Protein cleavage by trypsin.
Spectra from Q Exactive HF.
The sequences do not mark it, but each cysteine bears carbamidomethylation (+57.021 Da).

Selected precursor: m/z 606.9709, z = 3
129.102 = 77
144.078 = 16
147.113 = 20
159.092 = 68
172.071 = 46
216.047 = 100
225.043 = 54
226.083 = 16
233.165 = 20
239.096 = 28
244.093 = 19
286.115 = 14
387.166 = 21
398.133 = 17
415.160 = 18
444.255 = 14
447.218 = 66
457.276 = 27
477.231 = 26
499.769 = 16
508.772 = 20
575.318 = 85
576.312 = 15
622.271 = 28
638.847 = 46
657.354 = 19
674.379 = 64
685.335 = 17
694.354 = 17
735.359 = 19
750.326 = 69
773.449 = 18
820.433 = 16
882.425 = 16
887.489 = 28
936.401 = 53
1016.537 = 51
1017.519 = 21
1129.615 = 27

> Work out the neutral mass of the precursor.
(m/z − 1.00728) × 3 = 1817.891 Da.

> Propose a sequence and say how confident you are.
NGNEQFIENVVKGNEK (0.99)

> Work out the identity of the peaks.
575.318: y5
129.102: y1-18
447.218: y4
674.379: y6
1016.537: y9
172.071: b2
638.847: y11^2+
887.489: y8
1129.615: y10
508.772: y9^2+
147.113: y1
244.093: internal NE
657.354: y6-17
773.449: y7
415.160: b4
398.133: b4-17
694.354: y12-17^2+
499.769: y9-18^2+
226.083: internal NE-18
144.078: a2
444.255: y8^2+
286.115: b3
Apparently also in the isolation window: AEHFHLFWGSESQDK (3+, m/z 606.61): y4 477.231, b5 622.271, b6 735.359, y7 750.326, b7 882.425, y8 936.401